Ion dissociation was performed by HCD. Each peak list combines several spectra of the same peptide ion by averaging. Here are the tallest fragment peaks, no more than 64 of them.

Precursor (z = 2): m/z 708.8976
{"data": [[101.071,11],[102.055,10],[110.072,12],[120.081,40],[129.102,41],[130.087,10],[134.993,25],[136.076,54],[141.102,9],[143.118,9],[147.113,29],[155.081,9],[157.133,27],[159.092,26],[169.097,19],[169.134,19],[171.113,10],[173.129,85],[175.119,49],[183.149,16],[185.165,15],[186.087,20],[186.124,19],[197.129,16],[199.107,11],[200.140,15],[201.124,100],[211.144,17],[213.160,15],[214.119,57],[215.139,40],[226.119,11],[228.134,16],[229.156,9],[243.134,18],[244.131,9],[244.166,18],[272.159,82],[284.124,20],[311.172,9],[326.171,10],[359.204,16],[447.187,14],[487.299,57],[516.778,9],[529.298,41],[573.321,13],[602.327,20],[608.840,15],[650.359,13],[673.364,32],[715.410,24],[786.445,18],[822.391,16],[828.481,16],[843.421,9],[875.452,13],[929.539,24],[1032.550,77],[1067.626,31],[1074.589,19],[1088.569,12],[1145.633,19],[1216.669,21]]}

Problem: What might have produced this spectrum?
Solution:
  SLAICTLLDKPSR: firm

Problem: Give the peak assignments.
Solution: 175.119: y1, 359.204: y3, 487.299: y4, 602.327: y5, 715.410: y6, 929.539: y8, 1032.550: y9, 516.778: y9^2+, 1145.633: y10, 573.321: y10^2+, 1216.669: y11, 608.840: y11^2+, 201.124: b2, 272.159: b3, 173.129: a2, 244.166: a3, 197.129: int. TL-H2O, 215.139: int. TL, 244.131: int. DK